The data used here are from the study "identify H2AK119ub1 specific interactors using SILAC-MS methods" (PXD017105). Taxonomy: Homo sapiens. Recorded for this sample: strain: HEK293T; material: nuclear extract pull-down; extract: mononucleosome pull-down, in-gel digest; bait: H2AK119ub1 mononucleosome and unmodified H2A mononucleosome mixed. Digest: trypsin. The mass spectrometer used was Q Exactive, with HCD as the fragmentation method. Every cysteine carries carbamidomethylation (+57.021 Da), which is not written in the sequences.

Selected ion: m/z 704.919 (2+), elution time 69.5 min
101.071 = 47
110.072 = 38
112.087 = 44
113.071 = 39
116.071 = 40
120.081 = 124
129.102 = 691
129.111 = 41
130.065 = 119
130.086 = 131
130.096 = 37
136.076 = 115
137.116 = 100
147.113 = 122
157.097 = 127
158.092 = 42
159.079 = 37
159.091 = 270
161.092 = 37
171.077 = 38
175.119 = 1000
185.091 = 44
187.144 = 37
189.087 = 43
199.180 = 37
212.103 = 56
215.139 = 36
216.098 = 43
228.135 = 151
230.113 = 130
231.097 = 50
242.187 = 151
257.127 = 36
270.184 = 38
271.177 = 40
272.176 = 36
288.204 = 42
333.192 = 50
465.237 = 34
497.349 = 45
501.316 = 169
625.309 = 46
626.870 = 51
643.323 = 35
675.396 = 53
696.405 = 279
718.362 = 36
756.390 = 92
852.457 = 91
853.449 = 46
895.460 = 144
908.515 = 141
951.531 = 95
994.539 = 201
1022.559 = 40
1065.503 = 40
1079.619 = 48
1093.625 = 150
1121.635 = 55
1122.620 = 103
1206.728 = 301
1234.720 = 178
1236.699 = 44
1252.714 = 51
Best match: GVLKVFLENVIR and a sodium ion in place of a proton (+21.982 Da), position not fixed by the fragments 0.90
Source protein: Histone H4 (H4C1, P62805)
Ions assigned: {"112.087": "immonium R-NH3", "120.081": "immonium F", "129.102": "a2", "157.097": "b2", "158.092": "y1-NH3", "175.119": "y1", "242.187": "a3", "270.184": "b3", "271.177": "y2-NH3", "288.204": "y2", "497.349": "b5", "501.316": "y4", "626.870": "y10^2", "696.405": "prec-NH3^2", "895.460": "y7-NH3", "908.515": "b8", "994.539": "y8-NH3", "1022.559": "b9", "1121.635": "b10", "1122.620": "y9-NH3", "1206.728": "a11", "1234.720": "b11", "1252.714": "y10"}